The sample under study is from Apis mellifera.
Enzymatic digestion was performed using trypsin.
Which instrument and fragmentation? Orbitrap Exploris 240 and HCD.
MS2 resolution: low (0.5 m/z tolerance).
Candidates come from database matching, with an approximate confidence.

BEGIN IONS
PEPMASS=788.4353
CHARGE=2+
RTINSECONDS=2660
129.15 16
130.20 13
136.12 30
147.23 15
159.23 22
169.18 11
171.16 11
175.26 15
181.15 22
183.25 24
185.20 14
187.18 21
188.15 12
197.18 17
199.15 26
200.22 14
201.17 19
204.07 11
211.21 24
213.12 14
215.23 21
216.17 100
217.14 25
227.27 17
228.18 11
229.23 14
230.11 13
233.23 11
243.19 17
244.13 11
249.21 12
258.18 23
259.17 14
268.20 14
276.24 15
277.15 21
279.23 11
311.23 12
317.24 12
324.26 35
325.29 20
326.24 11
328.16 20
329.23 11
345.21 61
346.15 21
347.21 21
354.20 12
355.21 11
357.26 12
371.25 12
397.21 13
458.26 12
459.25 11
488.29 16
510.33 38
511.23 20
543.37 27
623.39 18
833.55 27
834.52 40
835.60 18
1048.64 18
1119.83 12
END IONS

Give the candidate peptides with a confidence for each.
SQELATLPILYAEK 99%

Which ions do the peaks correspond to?
216.17 b2 | 345.21 b3 | 510.33 y4 | 136.12 immonium Y | 833.55 y7 | 199.15 b2-NH3 | 258.18 y2-H2O | 347.21 y3 | 328.16 b3-NH3 | 623.39 y5 | 1048.64 b10-H2O | 129.15 y1-H2O | 147.23 y1 | 276.24 y2 | 317.24 a3 | 458.26 b4

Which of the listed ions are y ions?
y1, y2, y3, y4, y5 and y7.